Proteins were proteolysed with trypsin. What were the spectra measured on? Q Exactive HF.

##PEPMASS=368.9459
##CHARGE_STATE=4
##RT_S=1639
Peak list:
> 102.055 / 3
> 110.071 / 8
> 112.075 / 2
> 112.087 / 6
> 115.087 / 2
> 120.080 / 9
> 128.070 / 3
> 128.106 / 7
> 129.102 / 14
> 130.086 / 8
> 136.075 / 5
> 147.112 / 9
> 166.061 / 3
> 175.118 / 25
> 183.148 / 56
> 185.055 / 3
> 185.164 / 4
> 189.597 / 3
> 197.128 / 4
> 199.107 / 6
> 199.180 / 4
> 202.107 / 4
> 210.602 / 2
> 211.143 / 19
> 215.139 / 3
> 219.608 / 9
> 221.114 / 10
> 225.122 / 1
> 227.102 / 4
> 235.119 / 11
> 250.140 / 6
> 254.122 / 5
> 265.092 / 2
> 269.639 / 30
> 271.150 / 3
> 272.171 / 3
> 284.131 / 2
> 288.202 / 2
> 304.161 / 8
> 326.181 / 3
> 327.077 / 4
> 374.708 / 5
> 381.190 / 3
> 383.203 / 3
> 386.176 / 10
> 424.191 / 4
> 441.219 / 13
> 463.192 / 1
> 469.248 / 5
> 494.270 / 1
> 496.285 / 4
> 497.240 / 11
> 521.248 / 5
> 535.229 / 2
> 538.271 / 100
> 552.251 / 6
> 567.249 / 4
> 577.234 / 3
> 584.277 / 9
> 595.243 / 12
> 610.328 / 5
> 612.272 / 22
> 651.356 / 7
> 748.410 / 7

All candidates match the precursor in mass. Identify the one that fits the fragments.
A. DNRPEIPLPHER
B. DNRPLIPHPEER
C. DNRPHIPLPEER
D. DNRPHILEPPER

A

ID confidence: very high
Fragment matches:
imm E 102.055
imm H 110.071
imm R-NH3 112.087
y1 175.118
IP-CO internal 183.148
PE-CO internal 199.107
IP internal 211.143
y3^2 221.114
PE internal 227.102
PH internal 235.119
y6^3 250.140
y4^2 269.639
NR internal 271.150
y2 304.161
y5^2 326.181
y6^2 374.708
RPE internal 383.203
b3 386.176
y3-NH3 424.191
y3 441.219
RPEI internal 496.285
y4-NH3 521.248
y4 538.271
a5 584.277
b5-NH3 595.243
b5 612.272
y5 651.356
y6 748.410